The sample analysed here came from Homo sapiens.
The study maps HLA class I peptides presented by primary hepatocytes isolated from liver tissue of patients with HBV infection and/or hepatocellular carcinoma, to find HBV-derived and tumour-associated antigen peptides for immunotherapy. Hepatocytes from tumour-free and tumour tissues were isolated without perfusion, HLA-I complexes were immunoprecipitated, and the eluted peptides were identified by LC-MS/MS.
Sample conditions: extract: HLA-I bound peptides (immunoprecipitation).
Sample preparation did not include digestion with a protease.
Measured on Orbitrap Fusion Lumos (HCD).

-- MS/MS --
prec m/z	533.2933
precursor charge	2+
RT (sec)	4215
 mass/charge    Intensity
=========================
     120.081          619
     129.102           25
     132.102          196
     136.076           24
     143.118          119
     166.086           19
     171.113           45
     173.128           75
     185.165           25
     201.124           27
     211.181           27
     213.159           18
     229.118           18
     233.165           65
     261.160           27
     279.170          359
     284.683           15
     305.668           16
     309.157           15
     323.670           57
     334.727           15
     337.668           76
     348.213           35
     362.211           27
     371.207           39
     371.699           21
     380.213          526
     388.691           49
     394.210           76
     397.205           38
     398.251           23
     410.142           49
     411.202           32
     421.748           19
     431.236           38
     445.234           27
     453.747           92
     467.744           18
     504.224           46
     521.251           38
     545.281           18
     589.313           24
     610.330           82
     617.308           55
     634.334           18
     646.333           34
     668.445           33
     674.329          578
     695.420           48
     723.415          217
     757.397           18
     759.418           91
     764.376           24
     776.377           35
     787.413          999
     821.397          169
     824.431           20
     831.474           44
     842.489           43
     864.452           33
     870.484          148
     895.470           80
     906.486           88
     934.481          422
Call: GLARM[Oxidation]ELFL - very strong, 99%
Mods: oxidation on M5; Chemical formula: C48H80N12O13S; Theoretical neutral mass: 1064.5689 Da; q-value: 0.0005; Precursor neutral mass: 1064.572 Da
Annotation: 787.413 [b7] | 120.081 [F immonium] | 674.329 [b6] | 934.481 [b8] | 279.170 [y2] | 723.415 [b7-CH4SO] | 132.102 [y1] | 870.484 [b8-CH4SO] | 143.118 [a2] | 759.418 [a7] | 906.486 [a8] | 610.330 [b6-CH4SO] | 895.470 [y7] | 394.210 [b7++] | 337.668 [b6++] | 504.224 [internal ARM[Oxidation]E] | 171.113 [b2] | 831.474 [y7-CH4SO] | 646.333 [a6] | 261.160 [y2-H2O] | 398.251 [b4] | 824.431 [y6] | 545.281 [b5] | 467.744 [b8++]